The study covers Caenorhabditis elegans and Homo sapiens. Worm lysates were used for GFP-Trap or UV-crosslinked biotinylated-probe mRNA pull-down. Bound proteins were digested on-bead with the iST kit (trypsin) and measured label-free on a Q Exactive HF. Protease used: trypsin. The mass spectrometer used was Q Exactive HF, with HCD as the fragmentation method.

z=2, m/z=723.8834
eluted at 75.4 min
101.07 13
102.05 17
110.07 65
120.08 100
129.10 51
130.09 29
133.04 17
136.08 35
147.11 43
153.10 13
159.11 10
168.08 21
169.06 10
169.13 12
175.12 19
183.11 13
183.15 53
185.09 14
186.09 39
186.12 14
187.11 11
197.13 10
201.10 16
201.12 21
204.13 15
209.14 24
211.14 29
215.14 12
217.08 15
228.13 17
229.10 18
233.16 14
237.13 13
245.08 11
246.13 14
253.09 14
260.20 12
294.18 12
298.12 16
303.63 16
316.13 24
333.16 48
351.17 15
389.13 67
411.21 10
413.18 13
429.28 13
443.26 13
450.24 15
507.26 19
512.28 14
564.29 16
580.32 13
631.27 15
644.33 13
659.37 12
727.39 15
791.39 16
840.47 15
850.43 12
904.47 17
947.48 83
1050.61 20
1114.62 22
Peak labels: 120.08 is F immonium | 110.07 is H immonium | 129.10 is y1-H2O | 333.16 is b3 | 147.11 is y1 | 186.09 is b2 | 130.09 is y1-NH3 | 316.13 is b3-NH3 | 1114.62 is y10 | 168.08 is b2-H2O | 1050.61 is y10-CH4SO | 507.26 is y5 | 904.47 is y8 | 791.39 is y7 | 727.39 is y7-CH4SO | 351.17 is y3 | 450.24 is y4 | 204.13 is y2 | 840.47 is y8-CH4SO | 186.12 is y2-H2O | 580.32 is y6-CH4SO | 101.07 is a1 | 644.33 is y6 | 443.26 is y5-CH4SO | 413.18 is b4-NH3 | 187.11 is y2-NH3 | 169.06 is b2-NH3
Putative IDs:
- QGFPIIFHGVM(+15.99)GK [confident, 99%]
Elemental formula: C68H103N17O16S
Theoretical neutral mass: 1445.7489 Da
Cleavages seen: 10 of 12
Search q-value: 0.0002
Organism: Homo sapiens
Residues the ladder does not order: Q1-G2, P4-I5